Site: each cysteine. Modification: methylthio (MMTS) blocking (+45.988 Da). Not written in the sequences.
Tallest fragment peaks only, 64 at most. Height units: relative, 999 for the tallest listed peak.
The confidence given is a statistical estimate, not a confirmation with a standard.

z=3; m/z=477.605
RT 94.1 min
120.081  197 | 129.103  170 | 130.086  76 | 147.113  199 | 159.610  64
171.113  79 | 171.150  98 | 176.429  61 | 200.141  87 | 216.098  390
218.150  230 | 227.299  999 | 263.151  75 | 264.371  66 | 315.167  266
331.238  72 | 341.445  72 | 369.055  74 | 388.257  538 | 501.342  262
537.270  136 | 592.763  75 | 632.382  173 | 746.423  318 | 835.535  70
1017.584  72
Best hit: TNVVGTLNMLGLAK, almost certain
Modifications: none; Formula: C62H111N17O19S; Theoretical neutral mass: 1429.7963 Da; Intensity explained: 60%; Backbone bonds with an ion: 10 of 13; Stretches of unproven order: T1-N2, G5-L7
Matched peaks: y1-H2O at 129.103, y1-NH3 at 130.086, y1 at 147.113, int. LG at 171.113, y2-H2O at 200.141, b2 at 216.098, y2 at 218.150, b3 at 315.167, y3 at 331.238, y4 at 388.257, y5 at 501.342, y6 at 632.382, y7 at 746.423, y10 at 1017.584

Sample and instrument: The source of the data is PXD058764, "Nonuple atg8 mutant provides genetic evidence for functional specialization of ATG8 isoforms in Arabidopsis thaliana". Sampled organism(s): Arabidopsis thaliana. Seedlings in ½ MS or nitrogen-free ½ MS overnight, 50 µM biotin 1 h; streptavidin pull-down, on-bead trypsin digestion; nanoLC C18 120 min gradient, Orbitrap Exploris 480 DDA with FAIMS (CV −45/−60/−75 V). The sample: strain: Col-0; material: seedlings, 7-day-old; extract: streptavidin pull-down of biotinylated proteins, on-bead trypsin digest. Digested with trypsin. Fragmentation: HCD; instrument: Orbitrap Exploris 480.